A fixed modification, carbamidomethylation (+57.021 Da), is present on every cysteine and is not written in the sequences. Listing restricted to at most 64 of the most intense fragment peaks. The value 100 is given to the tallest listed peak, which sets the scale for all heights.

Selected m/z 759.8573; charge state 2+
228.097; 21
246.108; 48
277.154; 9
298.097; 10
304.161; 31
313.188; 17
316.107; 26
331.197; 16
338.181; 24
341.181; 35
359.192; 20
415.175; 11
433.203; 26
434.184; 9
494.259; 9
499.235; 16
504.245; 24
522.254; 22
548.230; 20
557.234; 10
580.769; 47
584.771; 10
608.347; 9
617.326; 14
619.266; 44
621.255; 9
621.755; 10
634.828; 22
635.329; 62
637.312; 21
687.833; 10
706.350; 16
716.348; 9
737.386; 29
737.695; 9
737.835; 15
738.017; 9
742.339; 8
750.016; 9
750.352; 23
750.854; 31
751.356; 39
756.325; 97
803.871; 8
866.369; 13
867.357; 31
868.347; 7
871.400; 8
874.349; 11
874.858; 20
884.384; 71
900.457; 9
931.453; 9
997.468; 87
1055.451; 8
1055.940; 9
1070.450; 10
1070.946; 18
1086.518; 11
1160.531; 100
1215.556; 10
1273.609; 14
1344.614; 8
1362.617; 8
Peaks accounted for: 304.161 = y2+ +ER, 433.203 = y3+ +E, 548.230 = y4+ +D, 619.266 = y5+ +A, 756.325 = y6+ +H, 884.384 = y7+ +Q, 997.468 = y8+ +L, 499.235 = y8++, 1160.531 = y9+ +Y, 580.769 = y9++, 1273.609 = y10+ +I, 637.312 = y10++, 687.833 = y11++ +T, 716.348 = y12++ +G, 246.108 = b3+ +SGT, 359.192 = b4+ +I, 522.254 = b5+ +Y, 900.457 = b8+ +LQH, 1086.518 = b10+ +AD, 1215.556 = b11+ +E, 1344.614 = b12+ +E, 866.369 = y7-H2O+, 867.357 = y7-NH3+, 434.184 = y7-NH3++, 228.097 = b3-H2O+, 341.181 = b4-H2O+, 504.245 = b5-H2O+, 617.326 = b6-H2O+, 331.197 = a4+, 494.259 = a5+, 750.854 = precursor-H2O++, 277.154 = internal IY, 751.356 = precursor-H2O++ isotope
Candidate sequences: {"SGTIYLQHADEER": 0.99}
Theoretical neutral mass: 1517.7110 Da | Error: -7.2 ppm | Bond coverage: 12 of 12 | Source protein: Nuclear pore glycoprotein p62 (NUP62, P37198) | Residues: 418-430 | Neutral mass: 1517.700 Da

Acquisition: Biological source: Homo sapiens. Sample details: strain: BT-474; material: cultured breast cancer cells; extract: full proteome, hydrophilic strong anion exchange fractionation; fraction: 19. Fragmented by HCD.